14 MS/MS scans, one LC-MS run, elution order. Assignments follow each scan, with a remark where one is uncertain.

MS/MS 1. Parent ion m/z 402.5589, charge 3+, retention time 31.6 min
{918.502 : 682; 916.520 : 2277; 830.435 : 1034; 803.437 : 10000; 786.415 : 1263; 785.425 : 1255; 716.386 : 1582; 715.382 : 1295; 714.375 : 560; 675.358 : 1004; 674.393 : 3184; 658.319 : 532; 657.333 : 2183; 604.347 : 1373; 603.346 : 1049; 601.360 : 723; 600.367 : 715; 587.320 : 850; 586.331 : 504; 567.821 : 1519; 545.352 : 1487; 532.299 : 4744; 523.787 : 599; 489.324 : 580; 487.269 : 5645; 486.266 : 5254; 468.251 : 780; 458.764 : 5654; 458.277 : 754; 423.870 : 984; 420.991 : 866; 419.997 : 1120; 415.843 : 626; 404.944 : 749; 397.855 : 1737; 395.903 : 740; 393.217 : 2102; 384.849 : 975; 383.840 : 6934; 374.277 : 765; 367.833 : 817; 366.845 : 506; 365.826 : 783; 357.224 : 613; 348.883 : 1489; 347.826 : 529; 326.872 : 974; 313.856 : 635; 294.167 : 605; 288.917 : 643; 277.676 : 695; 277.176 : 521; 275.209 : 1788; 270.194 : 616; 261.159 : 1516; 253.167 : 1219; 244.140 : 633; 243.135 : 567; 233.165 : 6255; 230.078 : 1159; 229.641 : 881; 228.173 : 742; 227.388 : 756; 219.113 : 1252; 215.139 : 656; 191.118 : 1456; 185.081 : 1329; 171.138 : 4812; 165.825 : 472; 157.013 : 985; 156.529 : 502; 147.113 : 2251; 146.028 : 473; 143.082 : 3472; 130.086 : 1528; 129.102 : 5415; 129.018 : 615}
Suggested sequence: AAFIEENRKK
Estimated confidence: 0.99
Modifications: none; Intensity explained: 38%; Backbone bonds with an ion: 8 of 9; Protein's organism: Streptococcus pneumoniae; Measured neutral mass: 1204.655 Da; Order taken from the database: N7-R8
Peak annotations:
mz,ion
129.102,y1-H2O
130.086,y1-NH3
143.082,b2
147.113,y1
275.209,y2
393.217,y6-H2O²⁺
458.764,y7²⁺
523.787,y8-NH3²⁺
532.299,y8²⁺
545.352,y4
567.821,y9²⁺
674.393,y5
785.425,y6-H2O
786.415,y6-NH3
803.437,y6
916.520,y7
Probably co-isolated: LRSEIDNVKK, 3+, precursor 401.23. Ions: b2 270.194, b3 357.224, y3 374.277, b4 486.266, y5 603.346, b6 714.375

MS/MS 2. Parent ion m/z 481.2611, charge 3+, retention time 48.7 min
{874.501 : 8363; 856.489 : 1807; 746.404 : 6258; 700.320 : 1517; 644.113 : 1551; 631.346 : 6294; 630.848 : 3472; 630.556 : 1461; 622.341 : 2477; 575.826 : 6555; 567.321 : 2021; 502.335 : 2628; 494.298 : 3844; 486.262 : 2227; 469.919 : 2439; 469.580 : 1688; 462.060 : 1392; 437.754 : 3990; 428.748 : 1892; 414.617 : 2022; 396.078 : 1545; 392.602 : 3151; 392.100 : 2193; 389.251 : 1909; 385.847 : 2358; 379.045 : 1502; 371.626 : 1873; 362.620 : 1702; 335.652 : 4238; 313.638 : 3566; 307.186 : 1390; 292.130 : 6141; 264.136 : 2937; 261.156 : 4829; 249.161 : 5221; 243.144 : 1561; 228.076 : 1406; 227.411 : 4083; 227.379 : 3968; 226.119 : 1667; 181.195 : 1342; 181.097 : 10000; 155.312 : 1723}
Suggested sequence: YQYIKDELKNK
Estimated confidence: 0.99
Modifications: none; Intensity explained: 48%; Backbone bonds with an ion: 7 of 10; Protein's organism: Streptococcus pneumoniae; Measured neutral mass: 1440.761 Da; Order taken from the database: Y1-Q2, D6-E7, N10-K11
Peak annotations:
mz,ion
243.144,y2-H2O
261.156,y2
264.136,a2
292.130,b2
307.186,y5-H2O²⁺
389.251,y3
428.748,y7-H2O²⁺
437.754,y7²⁺
494.298,y8²⁺
502.335,y4
575.826,y9²⁺
630.848,y10-H2O²⁺
631.346,y10-NH3²⁺
746.404,y6
856.489,y7-H2O
874.501,y7

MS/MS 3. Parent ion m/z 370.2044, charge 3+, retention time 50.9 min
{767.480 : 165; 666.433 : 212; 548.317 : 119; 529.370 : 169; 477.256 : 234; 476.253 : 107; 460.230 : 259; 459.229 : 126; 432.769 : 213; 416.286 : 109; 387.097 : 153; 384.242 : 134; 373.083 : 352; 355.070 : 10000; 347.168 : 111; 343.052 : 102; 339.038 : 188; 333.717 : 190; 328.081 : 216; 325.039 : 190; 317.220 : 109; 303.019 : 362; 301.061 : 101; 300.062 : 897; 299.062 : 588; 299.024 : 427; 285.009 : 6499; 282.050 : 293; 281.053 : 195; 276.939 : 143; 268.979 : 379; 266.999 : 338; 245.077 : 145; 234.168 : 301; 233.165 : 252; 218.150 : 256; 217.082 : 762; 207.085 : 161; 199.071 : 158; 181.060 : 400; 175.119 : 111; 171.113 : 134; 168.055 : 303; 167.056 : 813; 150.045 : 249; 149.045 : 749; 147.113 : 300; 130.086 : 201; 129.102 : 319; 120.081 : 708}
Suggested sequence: DEPTHLVVAK
Estimated confidence: 0.90
Modifications: none; Intensity explained: 11%; Backbone bonds with an ion: 8 of 9; Protein's organism: Streptococcus pneumoniae; Measured neutral mass: 1107.591 Da; Order taken from the database: D1-E2
Peak annotations:
mz,ion
129.102,y1-H2O
130.086,y1-NH3
147.113,y1
217.082,a2
218.150,y2
245.077,b2
317.220,y3
333.717,y6²⁺
347.168,b6²⁺
384.242,y7²⁺
416.286,y4
432.769,y8²⁺
529.370,y5
666.433,y6
767.480,y7

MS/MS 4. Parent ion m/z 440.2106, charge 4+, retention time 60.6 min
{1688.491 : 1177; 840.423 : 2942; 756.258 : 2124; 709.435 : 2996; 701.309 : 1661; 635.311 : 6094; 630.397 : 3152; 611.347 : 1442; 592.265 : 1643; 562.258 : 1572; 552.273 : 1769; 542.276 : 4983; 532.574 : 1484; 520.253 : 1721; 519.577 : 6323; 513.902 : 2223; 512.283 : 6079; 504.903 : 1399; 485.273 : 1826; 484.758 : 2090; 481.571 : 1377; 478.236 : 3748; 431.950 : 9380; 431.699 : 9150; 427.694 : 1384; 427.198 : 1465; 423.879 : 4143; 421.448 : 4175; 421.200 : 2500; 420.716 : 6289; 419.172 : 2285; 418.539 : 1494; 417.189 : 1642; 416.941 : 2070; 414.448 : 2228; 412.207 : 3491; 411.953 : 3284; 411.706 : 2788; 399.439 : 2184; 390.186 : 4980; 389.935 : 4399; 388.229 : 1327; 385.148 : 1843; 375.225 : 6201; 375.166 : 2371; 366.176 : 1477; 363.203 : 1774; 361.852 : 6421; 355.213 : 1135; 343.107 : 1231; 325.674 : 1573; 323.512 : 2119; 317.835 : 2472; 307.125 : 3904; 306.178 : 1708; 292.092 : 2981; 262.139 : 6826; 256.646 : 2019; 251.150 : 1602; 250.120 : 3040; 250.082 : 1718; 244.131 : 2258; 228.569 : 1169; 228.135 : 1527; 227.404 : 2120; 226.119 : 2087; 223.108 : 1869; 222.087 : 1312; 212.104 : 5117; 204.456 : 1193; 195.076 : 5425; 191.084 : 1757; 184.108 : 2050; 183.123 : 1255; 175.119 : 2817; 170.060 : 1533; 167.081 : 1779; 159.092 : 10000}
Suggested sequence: NPNYWDKDNVHIDK
Estimated confidence: 0.99
Modifications: none; Intensity explained: 45%; Backbone bonds with an ion: 11 of 13; Protein's organism: Streptococcus pneumoniae; Measured neutral mass: 1756.813 Da; Order taken from the database: N1-P2, D13-K14
Peak annotations:
mz,ion
159.092,immonium W
184.108,a2
195.076,b2-NH3
204.456,y5³⁺
212.104,b2
244.131,y2-H2O
251.150,int HI
256.646,y4²⁺
262.139,y2
306.178,y5²⁺
323.512,y8³⁺
361.852,y9³⁺
363.203,y6²⁺
366.176,int HID
375.166,int PNY
375.225,y3
411.706,y7-H2O²⁺
412.207,y7-NH3²⁺
420.716,y7²⁺
423.879,y10³⁺
478.236,y11³⁺
484.758,y8²⁺
512.283,y4
542.276,y9²⁺
611.347,y5
635.311,y10²⁺
840.423,y7

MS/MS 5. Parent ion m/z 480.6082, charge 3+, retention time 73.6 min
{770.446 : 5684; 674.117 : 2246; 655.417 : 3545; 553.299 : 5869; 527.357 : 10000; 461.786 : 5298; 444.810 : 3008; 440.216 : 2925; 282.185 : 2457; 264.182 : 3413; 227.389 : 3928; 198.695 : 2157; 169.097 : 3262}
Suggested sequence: EAKELVDGAPALVK
Estimated confidence: 0.60
Measured neutral mass: 1438.803 Da
Peak annotations:
mz,ion
169.097,int AP
264.182,y5²⁺
440.216,b4-H2O
527.357,y5
553.299,b5-H2O
655.417,y7
770.446,y8

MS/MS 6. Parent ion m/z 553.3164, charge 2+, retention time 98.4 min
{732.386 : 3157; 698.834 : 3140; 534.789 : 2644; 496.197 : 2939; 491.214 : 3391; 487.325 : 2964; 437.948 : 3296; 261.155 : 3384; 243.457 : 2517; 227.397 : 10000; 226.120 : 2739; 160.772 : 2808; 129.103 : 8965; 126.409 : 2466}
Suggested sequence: KDLFDLINK
Estimated confidence: 0.90
Modifications: none; Intensity explained: 45%; Backbone bonds with an ion: 3 of 8; Protein's organism: Streptococcus pneumoniae; Measured neutral mass: 1104.618 Da; Order taken from the database: K1-D5, N8-K9
Peak annotations:
mz,ion
129.103,y1-H2O
226.120,b2-H2O
261.155,y2
487.325,y4
491.214,int DLFD
732.386,b6

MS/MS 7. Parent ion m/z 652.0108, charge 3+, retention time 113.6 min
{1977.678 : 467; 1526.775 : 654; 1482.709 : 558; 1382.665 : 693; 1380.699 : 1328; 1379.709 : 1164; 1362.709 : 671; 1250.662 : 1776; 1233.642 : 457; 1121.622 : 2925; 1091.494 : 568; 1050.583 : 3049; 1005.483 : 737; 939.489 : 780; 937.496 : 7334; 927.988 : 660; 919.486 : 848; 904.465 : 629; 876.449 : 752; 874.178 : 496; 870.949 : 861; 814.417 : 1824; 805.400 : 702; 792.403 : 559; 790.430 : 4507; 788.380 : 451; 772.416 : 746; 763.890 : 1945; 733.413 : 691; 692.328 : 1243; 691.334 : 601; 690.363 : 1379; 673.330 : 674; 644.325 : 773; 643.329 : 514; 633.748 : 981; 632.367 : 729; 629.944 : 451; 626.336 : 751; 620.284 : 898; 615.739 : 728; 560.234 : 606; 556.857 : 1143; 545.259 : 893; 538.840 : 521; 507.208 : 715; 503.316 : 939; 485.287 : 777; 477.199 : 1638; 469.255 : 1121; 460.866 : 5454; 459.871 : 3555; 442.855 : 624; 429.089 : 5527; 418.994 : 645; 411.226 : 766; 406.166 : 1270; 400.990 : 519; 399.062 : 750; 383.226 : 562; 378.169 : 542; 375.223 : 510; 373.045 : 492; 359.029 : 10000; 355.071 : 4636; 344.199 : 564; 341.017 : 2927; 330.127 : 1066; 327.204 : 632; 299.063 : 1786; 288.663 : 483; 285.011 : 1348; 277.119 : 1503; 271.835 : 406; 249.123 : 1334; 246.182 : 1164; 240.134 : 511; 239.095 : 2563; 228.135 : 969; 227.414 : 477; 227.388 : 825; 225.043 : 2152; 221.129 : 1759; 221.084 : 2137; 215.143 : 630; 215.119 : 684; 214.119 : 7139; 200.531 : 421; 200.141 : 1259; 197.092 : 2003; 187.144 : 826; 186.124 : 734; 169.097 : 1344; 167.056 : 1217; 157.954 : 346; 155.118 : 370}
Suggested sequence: VNLTFEEAIFGTEKEVK
Estimated confidence: 0.99
Modifications: none; Intensity explained: 39%; Backbone bonds with an ion: 16 of 16; Protein's organism: Streptococcus pneumoniae; Measured neutral mass: 1953.011 Da; Order taken from the database: none
Peak annotations:
mz,ion
186.124,a2
197.092,b2-NH3
214.119,b2
246.182,y2
327.204,b3
330.127,int EEA
375.223,y3
378.169,int TFE
411.226,b4-NH3
469.255,y8²⁺
477.199,int FEEA
503.316,y4
507.208,int TFEE
632.367,y5
690.363,y12²⁺
733.413,y6
763.890,y13²⁺
772.416,y7-H2O
790.430,y7
805.400,y14-H2O²⁺
814.417,y14²⁺
870.949,y15²⁺
904.465,b16²⁺
919.486,y8-H2O
927.988,y16²⁺
937.496,y8
1050.583,y9
1121.622,y10
1233.642,y11-NH3
1250.662,y11
1379.709,y12
1526.775,y13

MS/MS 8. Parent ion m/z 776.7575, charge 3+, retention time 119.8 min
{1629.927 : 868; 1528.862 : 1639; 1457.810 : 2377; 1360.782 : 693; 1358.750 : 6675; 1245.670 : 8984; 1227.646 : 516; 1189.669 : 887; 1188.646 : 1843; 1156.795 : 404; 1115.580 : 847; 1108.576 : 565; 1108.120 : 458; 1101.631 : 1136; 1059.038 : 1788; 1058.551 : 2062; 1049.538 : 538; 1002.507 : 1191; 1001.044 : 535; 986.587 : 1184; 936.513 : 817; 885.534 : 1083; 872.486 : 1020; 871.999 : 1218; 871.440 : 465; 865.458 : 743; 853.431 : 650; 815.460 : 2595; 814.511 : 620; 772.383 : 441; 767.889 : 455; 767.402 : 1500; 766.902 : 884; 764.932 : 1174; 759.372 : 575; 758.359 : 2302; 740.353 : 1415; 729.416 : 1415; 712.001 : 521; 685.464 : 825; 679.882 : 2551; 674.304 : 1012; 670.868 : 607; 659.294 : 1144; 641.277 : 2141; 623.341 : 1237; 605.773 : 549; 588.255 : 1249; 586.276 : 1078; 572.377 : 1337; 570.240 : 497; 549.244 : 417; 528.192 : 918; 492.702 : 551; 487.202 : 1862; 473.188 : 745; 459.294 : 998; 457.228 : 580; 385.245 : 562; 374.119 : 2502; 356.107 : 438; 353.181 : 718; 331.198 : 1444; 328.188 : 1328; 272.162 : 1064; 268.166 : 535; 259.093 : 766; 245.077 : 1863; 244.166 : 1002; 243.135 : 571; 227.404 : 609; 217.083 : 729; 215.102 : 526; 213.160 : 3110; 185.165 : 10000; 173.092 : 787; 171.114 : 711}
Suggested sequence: IVDEELTAVLGSDTAEIIKSPK
Estimated confidence: 0.99
Modifications: none; Intensity explained: 74%; Backbone bonds with an ion: 19 of 21; Protein's organism: Streptococcus pneumoniae; Measured neutral mass: 2327.251 Da; Order taken from the database: I1-V2, P21-K22
Peak annotations:
mz,ion
171.114,int AV
173.092,int TA
185.165,a2
213.160,b2
215.102,int VD
217.083,int DT
243.135,int EL
244.166,y2
245.077,int DE
259.093,int EE
272.162,int TAV
328.188,b3
331.198,y3
356.107,int DEE-H2O
374.119,int DEE
385.245,int LTAV
457.228,b4
459.294,y4
473.188,int VDEE
487.202,int DEEL
572.377,y5
586.276,b5
623.341,y12²⁺
670.868,y13-H2O²⁺
679.882,y13²⁺
685.464,y6
729.416,y14²⁺
764.932,y15²⁺
814.511,y7
815.460,y16²⁺
853.431,b8-H2O
871.440,b8
871.999,y17²⁺
885.534,y8
936.513,y18²⁺
986.587,y9
1001.044,y19²⁺
1049.538,y20-H2O²⁺
1058.551,y20²⁺
1101.631,y10
1188.646,y11
1227.646,b12
1245.670,y12
1358.750,y13
1457.810,y14
1528.862,y15
1629.927,y16

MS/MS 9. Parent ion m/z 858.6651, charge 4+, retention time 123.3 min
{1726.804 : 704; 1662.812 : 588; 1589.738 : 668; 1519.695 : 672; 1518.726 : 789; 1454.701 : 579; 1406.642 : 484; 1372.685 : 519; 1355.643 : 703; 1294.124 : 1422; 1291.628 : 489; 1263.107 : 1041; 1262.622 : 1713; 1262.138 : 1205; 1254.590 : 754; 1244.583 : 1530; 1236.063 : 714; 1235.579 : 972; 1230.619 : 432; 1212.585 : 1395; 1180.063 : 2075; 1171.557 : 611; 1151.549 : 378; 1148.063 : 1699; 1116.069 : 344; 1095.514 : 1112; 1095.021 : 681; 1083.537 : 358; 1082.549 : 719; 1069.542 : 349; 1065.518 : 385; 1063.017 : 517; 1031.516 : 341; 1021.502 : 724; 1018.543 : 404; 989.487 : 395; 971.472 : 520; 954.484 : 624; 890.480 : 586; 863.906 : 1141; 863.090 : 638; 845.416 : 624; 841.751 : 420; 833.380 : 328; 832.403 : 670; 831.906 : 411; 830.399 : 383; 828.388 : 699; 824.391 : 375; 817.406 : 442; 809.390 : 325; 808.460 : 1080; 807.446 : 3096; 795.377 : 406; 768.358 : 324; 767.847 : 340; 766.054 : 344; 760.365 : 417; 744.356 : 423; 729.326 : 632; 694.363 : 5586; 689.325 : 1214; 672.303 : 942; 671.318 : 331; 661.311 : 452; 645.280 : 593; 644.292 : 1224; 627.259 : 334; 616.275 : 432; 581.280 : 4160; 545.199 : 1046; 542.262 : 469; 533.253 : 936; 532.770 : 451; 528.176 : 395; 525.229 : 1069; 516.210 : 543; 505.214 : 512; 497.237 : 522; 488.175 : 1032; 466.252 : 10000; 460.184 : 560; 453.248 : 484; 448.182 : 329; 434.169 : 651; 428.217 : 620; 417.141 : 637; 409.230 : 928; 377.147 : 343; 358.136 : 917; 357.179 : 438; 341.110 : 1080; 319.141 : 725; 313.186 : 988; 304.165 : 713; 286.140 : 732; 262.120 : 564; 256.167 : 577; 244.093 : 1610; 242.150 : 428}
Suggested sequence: ALQDNFGVVEGLM[Oxidation]TTIHAYTGDQM[Oxidation]ILDGPHR
Estimated confidence: 0.99
Modifications: oxidation on M13 and oxidation on M24; Intensity explained: 73%; Backbone bonds with an ion: 22 of 30; Protein's organism: Streptococcus pneumoniae; Measured neutral mass: 3430.631 Da; Order taken from the database: A1-Q3, G7-V8, T14-I16, G21-D22, P29-R31
Peak annotations:
mz,ion
242.150,int LQ
244.093,int QD
256.167,int GVV
262.120,int NF
286.140,int VEG
304.165,int FGV
313.186,b3
319.141,int NFG
357.179,int LQD
358.136,int QDN
377.147,int DNF
409.230,y3
428.217,b4
434.169,int DNFG
453.248,int TTIH
466.252,y4
525.229,b5-NH3
532.770,y9-H2O²⁺
533.253,y9-NH3²⁺
542.262,b5
581.280,y5
671.318,b6-H2O
672.303,b6-NH3
689.325,b6
694.363,y6
729.326,b7-NH3
795.377,y14²⁺
807.446,y7
828.388,b8-NH3
831.906,y15-CH4SO²⁺
832.403,y15-CH4SO²⁺ 13C
845.416,b8
863.090,y23³⁺
863.906,y15²⁺
890.480,y8-CH4SO
954.484,y8
989.487,y18-CH4SO²⁺
1018.543,y9-CH4SO
1021.502,y18²⁺
1063.017,y19-CH4SO²⁺
1065.518,y9-NH3
1082.549,y9
1095.021,y19²⁺
1095.514,y19²⁺ 13C
1148.063,y21-CH4SO²⁺
1151.549,y20²⁺
1171.557,y21-NH3²⁺
1180.063,y21²⁺
1212.585,y22-CH4SO²⁺
1235.579,y22-H2O²⁺
1236.063,y22-NH3²⁺
1244.583,y22²⁺
1254.590,y11
1294.124,y23²⁺
1355.643,y12
1454.701,y13-CH4SO
1518.726,y13
1589.738,y14
1726.804,y15

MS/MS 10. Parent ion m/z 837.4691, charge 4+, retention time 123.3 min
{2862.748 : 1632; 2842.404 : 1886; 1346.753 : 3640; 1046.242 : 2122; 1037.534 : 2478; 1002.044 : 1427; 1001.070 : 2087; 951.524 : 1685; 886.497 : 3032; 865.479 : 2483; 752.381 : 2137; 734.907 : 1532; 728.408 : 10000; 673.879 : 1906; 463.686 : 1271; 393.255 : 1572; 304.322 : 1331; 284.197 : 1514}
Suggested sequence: LVAEKENAVEILEHLNVVPVLTAHPTQVQR
Estimated confidence: 0.60
Measured neutral mass: 3345.847 Da
Peak annotations:
mz,ion
284.197,b3
673.879,y12²⁺
728.408,y6
865.479,y7
886.497,y16²⁺
951.524,b17²⁺
1001.070,b18²⁺
1037.534,y9
1346.753,y12

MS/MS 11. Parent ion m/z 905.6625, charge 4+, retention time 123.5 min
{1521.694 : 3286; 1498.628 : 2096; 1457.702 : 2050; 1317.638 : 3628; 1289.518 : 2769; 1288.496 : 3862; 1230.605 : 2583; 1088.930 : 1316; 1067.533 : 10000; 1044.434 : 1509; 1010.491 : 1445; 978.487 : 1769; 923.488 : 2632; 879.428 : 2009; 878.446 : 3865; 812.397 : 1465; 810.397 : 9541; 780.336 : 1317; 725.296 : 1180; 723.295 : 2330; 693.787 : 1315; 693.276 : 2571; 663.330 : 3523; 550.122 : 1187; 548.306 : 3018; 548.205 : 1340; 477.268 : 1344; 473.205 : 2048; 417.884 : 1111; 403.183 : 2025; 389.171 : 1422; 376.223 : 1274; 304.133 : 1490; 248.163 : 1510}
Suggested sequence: AASNESYGYTEDPIVSSDIVGM[Oxidation]SYGSLFDATQTK
Estimated confidence: 0.90
Modifications: oxidation on M22; Intensity explained: 71%; Backbone bonds with an ion: 16 of 33; Protein's organism: Streptococcus pneumoniae; Measured neutral mass: 3618.621 Da; Order taken from the database: A1-E5, S6-Y7, G8-T10, E11-D12, P13-I14, V15-V20, G21-M22, G25-S26, T33-K34
Peak annotations:
mz,ion
248.163,y2
304.133,int VGM[Oxidation]
376.223,y3
389.171,int VSSD
403.183,int SSDI
473.205,b5
477.268,y4
548.306,y5
663.330,y6
723.295,b7
810.397,y7
923.488,y8
1044.434,b10
1067.533,y10
1230.605,y11
1288.496,b12
1317.638,y12
1457.702,y14-CH4SO
1498.628,b14
1521.694,y14

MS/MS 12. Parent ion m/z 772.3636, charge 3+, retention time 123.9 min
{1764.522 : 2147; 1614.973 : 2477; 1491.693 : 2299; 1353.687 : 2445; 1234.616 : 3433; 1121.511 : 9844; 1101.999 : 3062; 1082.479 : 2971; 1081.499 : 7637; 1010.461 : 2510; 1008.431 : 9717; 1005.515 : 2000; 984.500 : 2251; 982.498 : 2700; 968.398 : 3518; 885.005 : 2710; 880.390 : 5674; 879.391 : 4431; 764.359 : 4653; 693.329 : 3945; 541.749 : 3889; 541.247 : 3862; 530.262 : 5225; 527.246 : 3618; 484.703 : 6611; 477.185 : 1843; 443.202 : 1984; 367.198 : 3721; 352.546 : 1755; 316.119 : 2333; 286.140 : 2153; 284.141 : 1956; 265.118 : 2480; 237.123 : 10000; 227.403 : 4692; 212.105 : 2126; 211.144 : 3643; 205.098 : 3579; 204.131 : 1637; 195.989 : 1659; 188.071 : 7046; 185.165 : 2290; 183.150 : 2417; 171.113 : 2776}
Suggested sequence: LPMVDHMQEIIEDAYYGYK
Estimated confidence: 0.99
Modifications: none; Intensity explained: 45%; Backbone bonds with an ion: 11 of 18; Protein's organism: Streptococcus pneumoniae; Measured neutral mass: 2314.069 Da; Order taken from the database: L1-P2, M3-D5, Q8-E9, A14-Y15, G17-K19
Peak annotations:
mz,ion
183.150,a2
211.144,b2
367.198,y3
530.262,y4
541.247,b9²⁺
541.749,b9²⁺ 13C
693.329,b6
764.359,y6
879.391,y7
880.390,y14²⁺
1008.431,y8
1081.499,b9
1121.511,y9
1234.616,y10
1491.693,y12

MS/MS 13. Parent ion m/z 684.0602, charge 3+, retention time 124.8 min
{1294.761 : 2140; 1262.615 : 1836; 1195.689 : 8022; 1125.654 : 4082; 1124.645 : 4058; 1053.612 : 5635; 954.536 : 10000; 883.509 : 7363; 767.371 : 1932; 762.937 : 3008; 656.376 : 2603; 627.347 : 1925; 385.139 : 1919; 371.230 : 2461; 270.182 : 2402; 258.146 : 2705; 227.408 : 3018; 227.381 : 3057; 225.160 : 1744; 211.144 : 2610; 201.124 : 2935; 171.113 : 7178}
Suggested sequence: GLVTGVAGTVAAVAGAVYAFKK
Estimated confidence: 0.90
Modifications: none; Intensity explained: 75%; Backbone bonds with an ion: 10 of 21; Protein's organism: Streptococcus pneumoniae; Measured neutral mass: 2049.159 Da; Order taken from the database: G1-L2, G5-T9, G15-V17, Y18-K22
Peak annotations:
mz,ion
171.113,b2
201.124,int VT
258.146,int VTG
270.182,b3
371.230,b4
656.376,y5
883.509,y8
954.536,y9
1053.612,y10
1124.645,y11
1125.654,y11 13C
1195.689,y12
1294.761,y13

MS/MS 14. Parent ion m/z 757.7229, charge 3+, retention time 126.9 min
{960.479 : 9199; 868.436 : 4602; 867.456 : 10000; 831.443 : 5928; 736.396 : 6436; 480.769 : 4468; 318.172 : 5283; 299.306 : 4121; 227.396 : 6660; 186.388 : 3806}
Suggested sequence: AFRELVDEIAMLM[Oxidation]GYEVLR
Estimated confidence: 0.30
Could also be: AFRELVDEIAM[Oxidation]LMGYEVLR [0.30]
These differ only in where the modification sits.
Measured neutral mass: 2270.147 Da
Peak annotations, taking the likeliest candidate:
mz,ion
736.396,y6
831.443,b7
960.479,b8

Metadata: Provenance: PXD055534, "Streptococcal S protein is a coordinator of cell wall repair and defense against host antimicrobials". The sample analysed here came from Streptococcus pneumoniae D39. The study examines how the conserved streptococcal S protein (Ess) coordinates cell wall repair and modification in Streptococcus pneumoniae. Proteins interacting with the S protein were identified by GFP-Trap pull-down of a GFP-Ess fusion strain compared with a strain expressing GFP alone as a negative control, followed by LC-MS/MS. Cells grown in C+Y to OD600 0.2, detergent lysis and sonication, GFP-Trap pull-down; on-bead miST digestion (deoxycholate, chloroacetamide, Trypsin/LysC), SCX desalting; LC-MS/MS on Orbitrap Exploris 480. Sample details: strain: D39; material: cell lysate; medium: C+Y medium; time: exponential phase (OD600 0.2); extract: GFP-Trap pull-down. The peptides come from proteins digested with trypsin. The mass spectrometer used for acquisition was Orbitrap Exploris 480.